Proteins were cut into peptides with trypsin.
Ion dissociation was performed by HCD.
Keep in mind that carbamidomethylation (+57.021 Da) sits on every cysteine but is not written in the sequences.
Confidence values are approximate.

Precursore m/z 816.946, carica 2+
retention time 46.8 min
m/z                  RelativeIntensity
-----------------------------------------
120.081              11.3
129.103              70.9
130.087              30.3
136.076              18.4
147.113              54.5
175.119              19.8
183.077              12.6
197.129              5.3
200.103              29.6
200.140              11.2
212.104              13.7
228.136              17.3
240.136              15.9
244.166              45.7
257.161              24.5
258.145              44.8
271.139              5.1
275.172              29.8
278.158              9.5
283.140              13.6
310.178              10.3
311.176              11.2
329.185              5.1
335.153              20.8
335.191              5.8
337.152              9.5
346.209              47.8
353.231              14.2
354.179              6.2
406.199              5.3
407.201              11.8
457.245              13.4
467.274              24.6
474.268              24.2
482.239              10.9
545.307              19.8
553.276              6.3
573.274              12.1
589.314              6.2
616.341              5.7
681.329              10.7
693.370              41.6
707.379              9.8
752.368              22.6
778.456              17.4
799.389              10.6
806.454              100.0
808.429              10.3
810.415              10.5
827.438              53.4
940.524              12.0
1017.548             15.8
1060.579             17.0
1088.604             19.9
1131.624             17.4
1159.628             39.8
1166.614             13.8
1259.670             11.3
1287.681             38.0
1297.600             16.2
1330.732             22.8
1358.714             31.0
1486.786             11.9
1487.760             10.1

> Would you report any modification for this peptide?
The answer is no.

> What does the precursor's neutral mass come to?
1631.877 Da, from (m/z − 1.00728) × 2.

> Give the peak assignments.
y1+ (147.113), y2+ (275.172), y3+ (346.209), y4+ (474.268), y5+ (545.307), y6+ (616.341), y8+ (827.438), y9+ (940.524), y11+ (1166.614), b2+ (197.129), b3+ (353.231), b4+ (467.274), b6+ (693.370), b7+ (806.454), b9+ (1017.548), b11+ (1159.628), b12+ (1287.681), b13+ (1358.714), b14+ (1486.786), y1-H2O+ (129.103), y1-NH3+ (130.087), y2-H2O+ (257.161), y2-NH3+ (258.145), y3-NH3+ (329.185), y4-NH3+ (457.245), y8-NH3+ (810.415), a7+ (778.456), a11+ (1131.624), a13+ (1330.732), precursor-NH3++ (808.429), internal-AQ (200.103), internal-NP (212.104), internal-AAQ (271.139), internal-PNA (283.140), internal-PNAA (354.179), internal-PNAAQ (482.239), internal-PNAAQA (553.276)

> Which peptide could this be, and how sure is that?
{"VPRNPELPNAAQAQK": 0.99}